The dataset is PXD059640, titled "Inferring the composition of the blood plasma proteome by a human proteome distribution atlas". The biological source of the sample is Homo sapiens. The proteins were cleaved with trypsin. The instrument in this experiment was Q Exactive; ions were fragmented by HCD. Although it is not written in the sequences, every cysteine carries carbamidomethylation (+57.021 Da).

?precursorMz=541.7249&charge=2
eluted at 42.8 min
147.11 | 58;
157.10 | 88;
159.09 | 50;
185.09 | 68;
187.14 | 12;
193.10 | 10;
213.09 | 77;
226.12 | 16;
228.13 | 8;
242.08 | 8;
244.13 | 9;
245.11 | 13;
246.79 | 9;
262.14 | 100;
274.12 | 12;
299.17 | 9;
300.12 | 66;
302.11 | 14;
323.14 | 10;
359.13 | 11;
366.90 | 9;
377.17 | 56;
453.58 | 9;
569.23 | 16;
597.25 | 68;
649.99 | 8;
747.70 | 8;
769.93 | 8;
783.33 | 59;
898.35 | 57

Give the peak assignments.
147.11 y(1), 157.10 a(2), 159.09 immonium W, 185.09 b(2), 213.09 int. PD, 244.13 y(2)-H2O, 245.11 y(2)-NH3, 262.14 y(2), 274.12 int. DW-CO, 300.12 b(3), 302.11 int. DW, 359.13 int. DWG, 377.17 y(3), 597.25 y(5), 783.33 y(6), 898.35 y(7)

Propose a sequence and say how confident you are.
SPDWGYDDK
Match confidence: firm, 99%